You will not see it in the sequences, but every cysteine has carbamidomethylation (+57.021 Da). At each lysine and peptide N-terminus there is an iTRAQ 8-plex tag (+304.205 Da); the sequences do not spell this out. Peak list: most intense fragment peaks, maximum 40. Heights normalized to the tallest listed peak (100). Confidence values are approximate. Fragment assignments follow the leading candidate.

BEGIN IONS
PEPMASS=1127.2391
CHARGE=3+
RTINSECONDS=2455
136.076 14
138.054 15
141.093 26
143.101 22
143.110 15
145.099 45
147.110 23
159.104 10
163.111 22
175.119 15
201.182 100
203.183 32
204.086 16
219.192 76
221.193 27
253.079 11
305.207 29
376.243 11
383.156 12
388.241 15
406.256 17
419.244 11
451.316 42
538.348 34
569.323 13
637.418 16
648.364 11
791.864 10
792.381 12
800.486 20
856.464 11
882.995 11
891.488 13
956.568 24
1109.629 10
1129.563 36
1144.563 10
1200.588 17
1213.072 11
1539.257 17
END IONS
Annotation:
136.076: Imm-Y
406.256: b1
451.316: y1
538.348: y2
569.323: b2
637.418: y3
800.486: y4
856.464: b5
956.568: y6
1144.563: b7
Assignment: TYSSLCQLEDDKTCNGVYVSK
P(correct): 0.90
PTMs: only the fixed ones | Molecular formula: C124[13C]21H235N36[15N]3O48S2 | Intensity explained: 23%

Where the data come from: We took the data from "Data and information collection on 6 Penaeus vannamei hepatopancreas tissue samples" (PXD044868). Taxonomy: Penaeus vannamei. Proteins were subjected to digestion with trypsin. Instrument for these spectra: Q Exactive HF.